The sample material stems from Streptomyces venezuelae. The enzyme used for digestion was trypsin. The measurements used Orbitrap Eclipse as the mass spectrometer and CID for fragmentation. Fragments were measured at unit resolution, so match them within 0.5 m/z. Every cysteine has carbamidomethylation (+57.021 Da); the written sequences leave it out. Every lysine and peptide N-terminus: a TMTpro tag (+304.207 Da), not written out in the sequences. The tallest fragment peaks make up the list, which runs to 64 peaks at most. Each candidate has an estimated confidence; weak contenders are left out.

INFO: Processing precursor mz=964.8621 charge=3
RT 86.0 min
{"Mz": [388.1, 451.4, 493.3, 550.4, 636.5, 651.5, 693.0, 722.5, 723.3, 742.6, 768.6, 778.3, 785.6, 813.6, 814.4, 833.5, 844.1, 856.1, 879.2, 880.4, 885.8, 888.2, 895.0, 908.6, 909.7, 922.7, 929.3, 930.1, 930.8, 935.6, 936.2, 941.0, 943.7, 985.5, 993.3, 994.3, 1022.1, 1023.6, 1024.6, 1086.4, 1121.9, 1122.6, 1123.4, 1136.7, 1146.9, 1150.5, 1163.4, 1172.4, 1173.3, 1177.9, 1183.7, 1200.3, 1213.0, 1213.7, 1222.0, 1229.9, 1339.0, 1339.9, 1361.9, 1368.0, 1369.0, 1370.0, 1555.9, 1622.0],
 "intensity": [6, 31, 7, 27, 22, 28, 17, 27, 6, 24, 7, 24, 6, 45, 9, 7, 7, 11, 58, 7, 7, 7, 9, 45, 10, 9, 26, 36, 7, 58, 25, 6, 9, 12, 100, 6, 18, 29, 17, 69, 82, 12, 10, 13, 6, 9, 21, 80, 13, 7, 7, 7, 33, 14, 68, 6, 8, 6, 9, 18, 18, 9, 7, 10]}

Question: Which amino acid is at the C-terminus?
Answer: The residue is lysine (K).

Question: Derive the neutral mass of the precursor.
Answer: Subtract 1.00728 from the m/z and multiply the result by 3: 2891.564 Da.

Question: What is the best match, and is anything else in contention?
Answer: RQPVAENGDIVAAMLDGEATVK (99%)

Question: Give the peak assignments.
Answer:
993.3 → b16^2+
1121.9 → b19^2+
1172.4 → b20^2+
1086.4 → b18^2+
1222.0 → b21^2+
935.6 → b15^2+
879.2 → b14^2+
813.6 → b13^2+
908.6 → y6
451.4 → y1
1023.6 → y7
651.5 → y3
722.5 → y4
550.4 → y2
778.3 → b12^2+
742.6 → b11^2+
636.5 → b9^2+
1163.4 → b20-18^2+
693.0 → b10^2+
1024.6 → y7 M+1
1136.7 → y8
1622.0 → y13
909.7 → y6 M+1
493.3 → b6^2+
833.5 → y5-18
768.6 → b4-17
723.3 → y4 M+1
785.6 → b4

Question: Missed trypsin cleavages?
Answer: 1 found, after R1.

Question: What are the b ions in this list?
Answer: b4, b6, b9, b10, b11, b12, b13, b14, b15, b16, b18, b19, b20 and b21.

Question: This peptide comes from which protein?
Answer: LexA repressor (lexA, A0A5P2DPP5), residues 204 to 225.